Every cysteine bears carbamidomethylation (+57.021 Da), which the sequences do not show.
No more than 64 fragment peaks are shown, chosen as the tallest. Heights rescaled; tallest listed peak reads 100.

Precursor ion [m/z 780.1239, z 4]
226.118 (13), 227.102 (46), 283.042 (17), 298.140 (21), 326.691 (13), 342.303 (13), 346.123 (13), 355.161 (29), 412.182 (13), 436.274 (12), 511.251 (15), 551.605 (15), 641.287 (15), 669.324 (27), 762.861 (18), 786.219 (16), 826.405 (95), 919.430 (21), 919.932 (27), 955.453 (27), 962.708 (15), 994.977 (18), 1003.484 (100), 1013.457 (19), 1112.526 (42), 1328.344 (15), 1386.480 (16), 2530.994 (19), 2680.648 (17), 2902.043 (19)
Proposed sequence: PEANTAGKDEVPAGEPAGEPAEERRPEGEK - 90%
Formula: C129H205N39O51; Theoretical neutral mass: 3116.4647 Da; Precursor mass error: +0.6 ppm; Share of listed intensity explained: 65%; Organism: Sparus aurata; Neutral mass: 3116.466 Da; Order not fixed by the main ion series: P1-E2, T5-G7, K8-E10, P12-A13, P16-A21, E22-K30
Peak identities: y(15)++ = 826.405, y(17)++ +GE = 919.430, y(19)++ +PA = 1003.484, b(2) +PE = 227.102, b(3) +A = 298.140, b(4) +N = 412.182, b(7) +TAG = 641.287, b(10) +KDE = 1013.457, b(11) +V = 1112.526, b(14)++ +PAG = 669.324, b(21)++ = 994.977, int PAG = 226.118, int PAGE = 355.161, y(17)++ isotope = 919.932

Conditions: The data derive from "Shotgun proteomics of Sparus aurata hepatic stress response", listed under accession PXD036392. The sample analysed here came from Sparus aurata. Recorded for this sample: material: liver; trial: overcrowding; time: 54 days. Protease: trypsin. The experiment used Q Exactive as its mass spectrometer.